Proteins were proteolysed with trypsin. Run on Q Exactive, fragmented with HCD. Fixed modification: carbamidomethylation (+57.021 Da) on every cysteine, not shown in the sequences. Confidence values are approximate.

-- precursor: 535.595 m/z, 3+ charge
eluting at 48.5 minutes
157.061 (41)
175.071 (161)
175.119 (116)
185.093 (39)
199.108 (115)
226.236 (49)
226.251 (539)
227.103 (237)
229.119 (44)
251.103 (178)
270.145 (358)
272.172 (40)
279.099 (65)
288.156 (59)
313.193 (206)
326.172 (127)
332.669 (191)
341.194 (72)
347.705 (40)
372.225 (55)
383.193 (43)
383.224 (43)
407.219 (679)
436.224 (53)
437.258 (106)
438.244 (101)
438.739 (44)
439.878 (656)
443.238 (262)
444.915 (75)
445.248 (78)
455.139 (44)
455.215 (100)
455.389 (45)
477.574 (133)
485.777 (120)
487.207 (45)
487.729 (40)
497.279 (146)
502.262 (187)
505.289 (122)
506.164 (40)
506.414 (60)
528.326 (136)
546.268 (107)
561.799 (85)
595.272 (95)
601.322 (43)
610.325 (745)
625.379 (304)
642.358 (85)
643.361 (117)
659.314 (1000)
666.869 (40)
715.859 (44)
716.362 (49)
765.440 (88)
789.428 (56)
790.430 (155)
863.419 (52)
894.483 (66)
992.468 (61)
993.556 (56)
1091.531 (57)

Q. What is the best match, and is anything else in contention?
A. SSLPEVEAS[Phospho]PPAGKR
Probability correct: 99%
Other contenders: n/a

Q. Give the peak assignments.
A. 175.119 y1, 528.326 y5, 625.379 y6, 313.193 y6^2, 863.419 y8, 1091.531 y10, 546.268 y10^2, 659.314 y12^2, 439.878 y12^3, 715.859 y13^2, 477.574 y13^3, 175.071 b2, 288.156 b3, 347.705 y7-H3PO4^2, 765.440 y8-H3PO4, 383.224 y8-H3PO4^2, 894.483 y9-H3PO4, 487.729 y9-H2O^2, 993.556 y10-H3PO4, 497.279 y10-H3PO4^2, 561.799 y11-H3PO4^2, 610.325 y12-H3PO4^2, 666.869 y13-H3PO4^2, 157.061 b2-H2O, 270.145 b3-H2O, 199.108 internal PE-CO, 227.103 internal PE, 229.119 internal EV, 326.172 internal PEV, 455.215 internal PEVE, 716.362 y13^2 iso1